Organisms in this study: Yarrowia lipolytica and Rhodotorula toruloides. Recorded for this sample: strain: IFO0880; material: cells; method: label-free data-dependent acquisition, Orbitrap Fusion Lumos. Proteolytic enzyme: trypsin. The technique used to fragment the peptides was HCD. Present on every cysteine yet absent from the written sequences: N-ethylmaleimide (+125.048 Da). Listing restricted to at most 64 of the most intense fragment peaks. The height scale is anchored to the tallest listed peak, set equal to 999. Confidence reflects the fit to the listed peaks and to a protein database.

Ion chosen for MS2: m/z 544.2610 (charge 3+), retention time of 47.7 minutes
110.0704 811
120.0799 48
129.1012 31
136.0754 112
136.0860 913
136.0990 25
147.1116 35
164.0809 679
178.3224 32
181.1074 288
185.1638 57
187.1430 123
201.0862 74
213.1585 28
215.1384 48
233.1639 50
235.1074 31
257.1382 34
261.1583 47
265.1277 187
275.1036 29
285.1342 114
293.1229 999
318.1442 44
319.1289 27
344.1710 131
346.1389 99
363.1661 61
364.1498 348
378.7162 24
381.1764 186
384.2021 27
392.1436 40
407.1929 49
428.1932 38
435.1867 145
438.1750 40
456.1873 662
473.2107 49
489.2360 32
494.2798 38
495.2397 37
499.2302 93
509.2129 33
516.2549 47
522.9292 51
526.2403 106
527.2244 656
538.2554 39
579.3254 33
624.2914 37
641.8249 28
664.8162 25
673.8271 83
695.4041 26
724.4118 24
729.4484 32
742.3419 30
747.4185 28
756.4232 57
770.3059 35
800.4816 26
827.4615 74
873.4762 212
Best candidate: FHVLNLHTM(+15.99)DEMK (0.90)
Modified residues: oxidation on M9
Molecular formula: C71H111N19O21S2
Monoisotopic mass: 1629.7643 Da
Bond coverage: 7 of 12
Precursor neutral mass: 1629.761 Da
Marked peaks:
147.1116: y1
407.1929: y3
770.3059: y6
624.2914: y10++
673.8271: y11++
742.3419: y12++
495.2397: y12+++
285.1342: b2
384.2021: b3
724.4118: b6
129.1012: y1-H2O
641.8249: y11-CH4SO++
664.8162: y11-H2O++
257.1382: a2
522.9292: prec-CH4SO+++
538.2554: prec-H2O+++
110.0704: imm(H)
120.0799: imm(F)